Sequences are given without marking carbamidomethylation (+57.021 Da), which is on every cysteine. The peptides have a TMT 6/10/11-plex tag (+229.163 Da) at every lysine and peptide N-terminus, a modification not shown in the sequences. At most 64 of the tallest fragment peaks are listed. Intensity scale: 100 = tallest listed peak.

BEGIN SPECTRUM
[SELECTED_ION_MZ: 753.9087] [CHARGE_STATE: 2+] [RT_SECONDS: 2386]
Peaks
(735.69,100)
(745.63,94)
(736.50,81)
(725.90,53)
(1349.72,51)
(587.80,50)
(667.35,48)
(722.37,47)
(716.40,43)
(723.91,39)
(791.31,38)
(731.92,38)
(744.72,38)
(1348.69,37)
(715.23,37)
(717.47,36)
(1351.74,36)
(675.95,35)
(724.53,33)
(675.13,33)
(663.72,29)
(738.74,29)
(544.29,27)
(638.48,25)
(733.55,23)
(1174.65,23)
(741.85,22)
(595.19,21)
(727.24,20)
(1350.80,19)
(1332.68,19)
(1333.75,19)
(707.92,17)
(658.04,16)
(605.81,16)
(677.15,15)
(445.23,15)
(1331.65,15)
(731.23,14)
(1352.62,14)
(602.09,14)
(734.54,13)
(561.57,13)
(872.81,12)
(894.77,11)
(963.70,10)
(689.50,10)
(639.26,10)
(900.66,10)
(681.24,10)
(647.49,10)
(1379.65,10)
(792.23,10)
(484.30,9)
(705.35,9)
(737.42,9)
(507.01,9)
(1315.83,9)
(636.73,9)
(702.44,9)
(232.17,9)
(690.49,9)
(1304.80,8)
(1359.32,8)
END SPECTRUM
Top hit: KESCPNTGR [0.95]
Modifications: only the fixed ones
Chemical formula: C56[13C]8H109N17[15N]2O20S
Matched intensity: 16%
Cleavages seen: 5 of 8
Order taken from the database: K1-E2, S3-C4, P5-N6
Assigned peaks: 232.17 [y2] | 544.29 [y5] | 791.31 [y7] | 716.40 [b2] | 963.70 [b4] | 1174.65 [b6] | 638.48 [b7^2] | 1332.68 [b8] | 744.72 [prec-H2O^2] | 792.23 [y7 M+1] | 1333.75 [b8 M+1]

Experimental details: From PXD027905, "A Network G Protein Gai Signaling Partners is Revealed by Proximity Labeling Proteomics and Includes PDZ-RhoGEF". The biological source of the sample is Homo sapiens. Proteolysis: trypsin. Which instrument and fragmentation? Orbitrap Fusion and CID. Fragment tolerance: 0.5 m/z.